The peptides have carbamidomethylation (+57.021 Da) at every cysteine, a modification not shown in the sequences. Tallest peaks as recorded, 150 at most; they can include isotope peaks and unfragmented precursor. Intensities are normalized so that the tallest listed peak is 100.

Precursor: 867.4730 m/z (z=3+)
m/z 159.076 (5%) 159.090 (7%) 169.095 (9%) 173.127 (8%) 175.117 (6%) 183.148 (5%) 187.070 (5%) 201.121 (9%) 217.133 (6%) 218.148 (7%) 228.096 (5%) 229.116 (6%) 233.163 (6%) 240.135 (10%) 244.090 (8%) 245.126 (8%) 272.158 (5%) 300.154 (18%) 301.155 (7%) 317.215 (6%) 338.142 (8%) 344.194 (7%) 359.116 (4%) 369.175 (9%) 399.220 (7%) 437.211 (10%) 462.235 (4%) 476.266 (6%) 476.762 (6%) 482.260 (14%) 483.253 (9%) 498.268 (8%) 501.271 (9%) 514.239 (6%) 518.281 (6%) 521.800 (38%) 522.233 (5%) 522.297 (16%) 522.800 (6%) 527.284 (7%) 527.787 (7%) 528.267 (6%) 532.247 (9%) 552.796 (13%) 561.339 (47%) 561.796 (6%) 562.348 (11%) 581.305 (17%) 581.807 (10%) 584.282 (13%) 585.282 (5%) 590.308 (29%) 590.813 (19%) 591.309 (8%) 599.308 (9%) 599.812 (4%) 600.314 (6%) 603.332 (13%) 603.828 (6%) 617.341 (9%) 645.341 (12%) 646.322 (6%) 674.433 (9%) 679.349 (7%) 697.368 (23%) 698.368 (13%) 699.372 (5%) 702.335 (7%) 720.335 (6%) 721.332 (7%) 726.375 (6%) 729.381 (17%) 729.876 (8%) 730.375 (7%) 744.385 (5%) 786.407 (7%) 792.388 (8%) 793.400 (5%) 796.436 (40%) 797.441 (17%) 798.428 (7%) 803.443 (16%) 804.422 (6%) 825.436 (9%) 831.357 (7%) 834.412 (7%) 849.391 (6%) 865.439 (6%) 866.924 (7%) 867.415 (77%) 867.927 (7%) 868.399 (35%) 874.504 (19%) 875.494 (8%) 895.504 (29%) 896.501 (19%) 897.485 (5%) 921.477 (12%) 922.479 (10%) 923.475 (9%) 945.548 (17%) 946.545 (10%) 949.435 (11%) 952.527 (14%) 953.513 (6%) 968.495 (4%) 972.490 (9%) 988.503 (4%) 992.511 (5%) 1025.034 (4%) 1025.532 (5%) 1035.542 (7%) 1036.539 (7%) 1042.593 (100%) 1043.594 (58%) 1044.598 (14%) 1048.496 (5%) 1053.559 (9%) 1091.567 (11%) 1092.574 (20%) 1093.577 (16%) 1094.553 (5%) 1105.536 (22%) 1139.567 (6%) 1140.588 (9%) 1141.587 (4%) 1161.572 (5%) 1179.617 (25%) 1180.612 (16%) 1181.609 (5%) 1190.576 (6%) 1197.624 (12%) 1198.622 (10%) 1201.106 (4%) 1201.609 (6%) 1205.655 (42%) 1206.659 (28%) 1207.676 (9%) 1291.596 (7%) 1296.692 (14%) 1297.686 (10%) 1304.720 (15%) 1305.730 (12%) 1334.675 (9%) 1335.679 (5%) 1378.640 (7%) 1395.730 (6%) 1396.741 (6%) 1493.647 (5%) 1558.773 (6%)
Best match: EAHVFIVVGTSGVVYPAAELPFVAK
How sure: 95%
Modifications: none; Elemental formula: C124H190N28O33; Theoretical neutral mass: 2599.4050 Da; Share of listed intensity explained: 56%; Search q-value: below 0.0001; Source protein: NAD-dependent protein deacylase (cobB, O67919); Order taken from the database: E1-H3, A18-E19, P21-F22, A24-K25
Peak labels: 159.076 (int GT) | 169.095 (int PA) | 201.121 (y2-NH3) | 217.133 (int PF-CO) | 218.148 (y2) | 240.135 (int PAA) | 245.126 (int PF) | 317.215 (y3) | 338.142 (b3) | 344.194 (int PFV) | 369.175 (int PAAE) | 437.211 (b4) | 476.762 (b9²⁺) | 482.260 (int PAAEL) | 518.281 (b10-H2O²⁺) | 521.800 (y10²⁺) | 522.297 (y10²⁺ 13C) | 522.800 (y10²⁺ 13C2) | 527.284 (b10²⁺) | 527.787 (b10²⁺ 13C) | 561.339 (y5) | 561.796 (b11-H2O²⁺) | 584.282 (b5) | 585.282 (b5 13C) | 590.308 (b12-H2O²⁺) | 590.813 (b12-H2O²⁺ 13C) | 591.309 (b12-H2O²⁺ 13C2) | 599.308 (b12²⁺) | 599.812 (b12²⁺ 13C) | 600.314 (b12²⁺ 13C2) | 603.332 (y11²⁺) | 674.433 (y6) | 679.349 (b6-H2O) | 697.368 (b6) | 698.368 (b6 13C) | 699.372 (b6 13C2) | 796.436 (b7) | 797.441 (b7 13C) | 874.504 (y8) | 895.504 (b8) | 896.501 (b8 13C) | 945.548 (y9) | 946.545 (y9 13C) | 952.527 (b9) | 1035.542 (b10-H2O) | 1036.539 (b10-H2O 13C) | 1042.593 (y10) | 1043.594 (y10 13C) | 1044.598 (y10 13C2) | 1053.559 (b10) | 1140.588 (b11) | 1141.587 (b11 13C) | 1179.617 (b12-H2O) | 1180.612 (b12-H2O 13C) | 1181.609 (b12-H2O 13C2) | 1197.624 (b12) | 1198.622 (b12 13C) | 1205.655 (y11) | 1206.659 (y11 13C) | 1296.692 (b13) | 1297.686 (b13 13C) | 1304.720 (y12) | 1305.730 (y12 13C)

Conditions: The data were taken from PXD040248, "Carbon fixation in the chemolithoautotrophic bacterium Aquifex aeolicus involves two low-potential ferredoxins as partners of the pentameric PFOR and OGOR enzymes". Origin (species): Aquifex aeolicus. Conditions of this sample: strain: VF5; material: cells; medium: SME mineral medium with thiosulfate under H2/CO2; time: late exponential phase; extract: total protein extract (5% SDS), S-Trap digestion. Enzyme: trypsin. Note that the data were acquired on Q Exactive with HCD fragmentation.